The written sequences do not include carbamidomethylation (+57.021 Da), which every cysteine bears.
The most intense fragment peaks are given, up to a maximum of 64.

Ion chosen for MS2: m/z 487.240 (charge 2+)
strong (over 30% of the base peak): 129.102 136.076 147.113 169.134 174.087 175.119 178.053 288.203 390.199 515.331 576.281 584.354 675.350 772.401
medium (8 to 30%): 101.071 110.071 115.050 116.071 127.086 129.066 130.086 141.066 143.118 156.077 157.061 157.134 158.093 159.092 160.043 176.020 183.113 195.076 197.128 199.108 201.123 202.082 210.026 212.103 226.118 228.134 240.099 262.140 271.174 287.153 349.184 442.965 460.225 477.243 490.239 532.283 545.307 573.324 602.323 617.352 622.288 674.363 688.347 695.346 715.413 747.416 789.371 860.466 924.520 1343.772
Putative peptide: NSPVWGADK
Confidence: confident
Other candidates: nothing close
Molecular formula: C43H64N12O14
Explained intensity: 31%
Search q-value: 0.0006
Source protein: Core histone macro-H2A.1 (Macroh2a1, Q9QZQ8)
Location: 274-282
Organism: Mus musculus
Neutral mass: 972.465 Da
Peptide ends: one end was not made by the enzyme
Annotated peaks:
  129.102 y1-18
  130.086 y1-17
  147.113 y1
  159.092 imm. W
  174.087 a2
  202.082 b2
  262.140 y2
  390.199 y4
  576.281 y5
  675.350 y6
  772.401 y7

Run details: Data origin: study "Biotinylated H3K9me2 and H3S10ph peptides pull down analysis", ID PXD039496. The sample was prepared from Mus musculus. The sample: strain: EGFP-SSC cell line; material: spermatogonial stem cell lysate; treatment: H3S10ph peptide bait; time: 48 h differentiation co-culture; extract: biotin-streptavidin peptide pull-down, on-bead digest. Peptides were produced with trypsin as the protease. Data acquired on Orbitrap Fusion Lumos. Peaks come from MaxQuant's processed lists, in which most multiply charged fragments are given as 1+.